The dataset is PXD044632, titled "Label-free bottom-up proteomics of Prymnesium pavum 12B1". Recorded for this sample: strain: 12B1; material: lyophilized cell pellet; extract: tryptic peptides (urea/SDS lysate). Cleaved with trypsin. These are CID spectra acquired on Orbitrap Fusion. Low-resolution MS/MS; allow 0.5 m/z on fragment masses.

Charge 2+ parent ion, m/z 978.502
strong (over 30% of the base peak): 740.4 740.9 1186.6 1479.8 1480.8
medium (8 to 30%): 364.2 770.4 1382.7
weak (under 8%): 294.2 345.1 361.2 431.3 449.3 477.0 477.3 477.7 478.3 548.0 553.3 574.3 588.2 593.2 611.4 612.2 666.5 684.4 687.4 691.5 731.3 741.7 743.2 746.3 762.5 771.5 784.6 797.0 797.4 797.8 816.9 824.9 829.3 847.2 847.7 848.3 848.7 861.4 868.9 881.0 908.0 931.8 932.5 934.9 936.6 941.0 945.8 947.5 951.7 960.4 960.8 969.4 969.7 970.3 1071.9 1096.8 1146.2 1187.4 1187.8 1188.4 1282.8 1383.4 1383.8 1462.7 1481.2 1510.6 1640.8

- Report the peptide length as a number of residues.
  Peptide length = 19 residues.

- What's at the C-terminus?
  That is arginine (R).

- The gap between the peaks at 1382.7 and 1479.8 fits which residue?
  Between the peaks lies a gap of 97.1, matching proline (P), for which the residue mass is 97.1.

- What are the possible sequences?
  YAELPPVPLETSAAAEAAR, 0.99

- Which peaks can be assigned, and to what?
  1186.6 (y12), 1382.7 (y14), 1479.8 (y15), 740.4 (y15²⁺), 797.0 (y16²⁺), 364.2 (b3), 477.3 (b4), 770.4 (b7), 449.3 (a4), 969.4 (p-H2O²⁺), 771.5 (b7 M+1), 1187.4 (y12 M+1), 1480.8 (y15 M+1)

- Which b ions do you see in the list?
  b3, b4 and b7.